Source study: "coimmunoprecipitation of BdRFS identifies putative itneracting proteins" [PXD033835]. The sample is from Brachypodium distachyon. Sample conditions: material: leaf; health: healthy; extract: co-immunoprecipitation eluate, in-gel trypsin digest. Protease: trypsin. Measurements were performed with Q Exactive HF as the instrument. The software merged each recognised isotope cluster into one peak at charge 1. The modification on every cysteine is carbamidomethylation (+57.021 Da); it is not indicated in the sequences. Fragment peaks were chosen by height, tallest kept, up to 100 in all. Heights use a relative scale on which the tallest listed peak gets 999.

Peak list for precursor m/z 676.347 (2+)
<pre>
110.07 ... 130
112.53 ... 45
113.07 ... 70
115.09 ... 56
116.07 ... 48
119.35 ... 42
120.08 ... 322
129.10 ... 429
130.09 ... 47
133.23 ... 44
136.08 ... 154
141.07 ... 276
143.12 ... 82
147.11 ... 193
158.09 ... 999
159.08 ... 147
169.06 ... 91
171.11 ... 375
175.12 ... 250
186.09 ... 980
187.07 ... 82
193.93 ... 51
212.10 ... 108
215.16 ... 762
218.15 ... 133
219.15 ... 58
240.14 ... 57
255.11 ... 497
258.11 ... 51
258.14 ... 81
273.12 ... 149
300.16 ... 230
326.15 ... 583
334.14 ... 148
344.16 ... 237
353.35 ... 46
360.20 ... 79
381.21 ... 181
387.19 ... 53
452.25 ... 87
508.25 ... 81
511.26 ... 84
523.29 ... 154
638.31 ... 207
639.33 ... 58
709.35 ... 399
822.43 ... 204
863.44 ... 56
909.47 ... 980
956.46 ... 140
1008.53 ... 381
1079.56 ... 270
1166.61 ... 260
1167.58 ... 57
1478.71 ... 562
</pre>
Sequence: NASAVSLADAAYAK
ID confidence: almost certain
Modified residues: none
Formula: C58H94N16O21
Calculated monoisotopic mass: 1350.6779 Da
Explained intensity: 72%
Bond coverage: 12 of 13
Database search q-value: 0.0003
Species: Brachypodium distachyon
Annotation: y1-H2O (129.10); y1-NH3 (130.09); Y immonium (136.08); internal-AS-H2O (141.07); internal-AV-CO (143.12); y1 (147.11); a2 (158.09); internal-AS (159.08); b2-NH3 (169.06); internal-AV (171.11); b2 (186.09); internal-AD (187.07); y2 (218.15); internal-SAV-H2O (240.14); b3-H2O (255.11); internal-SAV (258.14); b3 (273.12); internal-LAD (300.16); b4-H2O (326.15); b4 (344.16); y3 (381.21); y4 (452.25); y5 (523.29); y6 (638.31); y7 (709.35); y8 (822.43); y9 (909.47); y10 (1008.53); y11 (1079.56); y12 (1166.61)